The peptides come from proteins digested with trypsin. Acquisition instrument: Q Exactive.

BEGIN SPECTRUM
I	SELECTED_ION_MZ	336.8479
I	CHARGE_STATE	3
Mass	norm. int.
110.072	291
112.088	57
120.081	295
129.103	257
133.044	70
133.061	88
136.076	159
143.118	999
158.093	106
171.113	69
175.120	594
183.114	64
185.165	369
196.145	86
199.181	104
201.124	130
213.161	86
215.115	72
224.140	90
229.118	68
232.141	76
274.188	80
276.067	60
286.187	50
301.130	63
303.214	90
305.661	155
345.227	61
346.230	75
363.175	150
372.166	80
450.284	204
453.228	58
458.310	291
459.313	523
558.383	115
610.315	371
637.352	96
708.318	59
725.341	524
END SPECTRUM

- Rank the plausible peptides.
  {"GIIDC[Carbamidomethyl]FKR": 0.99}

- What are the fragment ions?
  112.088 imm(R-NH3); 120.081 imm(F); 133.044 imm(C(cam)); 143.118 a2; 158.093 y1-NH3; 171.113 b2; 175.120 y1; 201.124 internal-ID-CO; 229.118 internal-ID; 276.067 internal-DC[Carbamidomethyl]; 286.187 y2-NH3; 303.214 y2; 305.661 y4(2+); 363.175 y5(2+); 450.284 y3; 610.315 y4; 708.318 y5-NH3; 725.341 y5

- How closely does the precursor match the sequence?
  Error in ppm: -0.4 (calculated m/z 336.8480).

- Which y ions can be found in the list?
  y1, y2, y3, y4 and y5.

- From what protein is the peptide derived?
  ADP,ATP carrier protein (aac, P02723), residues 59 to 66.